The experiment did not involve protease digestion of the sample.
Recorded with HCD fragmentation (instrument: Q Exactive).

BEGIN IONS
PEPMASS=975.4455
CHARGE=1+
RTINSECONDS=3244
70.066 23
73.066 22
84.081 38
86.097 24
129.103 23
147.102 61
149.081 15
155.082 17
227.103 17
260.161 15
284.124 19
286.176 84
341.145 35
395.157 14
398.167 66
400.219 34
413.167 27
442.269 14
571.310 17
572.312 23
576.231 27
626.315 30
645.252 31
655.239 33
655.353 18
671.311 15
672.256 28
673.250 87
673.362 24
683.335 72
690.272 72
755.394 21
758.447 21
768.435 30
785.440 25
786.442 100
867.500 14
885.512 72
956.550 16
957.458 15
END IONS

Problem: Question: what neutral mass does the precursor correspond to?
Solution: 974.438 Da, from (m/z − 1.00728) × 1.

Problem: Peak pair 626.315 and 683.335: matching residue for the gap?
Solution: The gap comes to 57.020. The residue that fits is glycine (G), residue mass 57.021.

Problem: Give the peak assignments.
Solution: {"70.066": "imm P", "86.097": "imm L/I", "284.124": "internal EGP", "286.176": "y3+", "341.145": "internal PEN", "398.167": "internal GPEN", "400.219": "y4+", "413.167": "internal EGPE", "576.231": "b5+", "626.315": "y6+", "672.256": "b6-H2O+", "673.250": "b6-NH3+", "683.335": "y7+", "690.272": "b6+"}

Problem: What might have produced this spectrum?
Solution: YEGPENPGL
Estimated confidence: 0.99

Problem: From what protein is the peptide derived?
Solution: TBC1 domain family member 17 (TBC1D17, Q9HA65), residues 389 to 397.

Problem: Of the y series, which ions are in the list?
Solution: y3, y4, y6 and y7.

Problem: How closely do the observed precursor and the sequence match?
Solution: m/z (calc) = 975.4418; error = +3.8 ppm.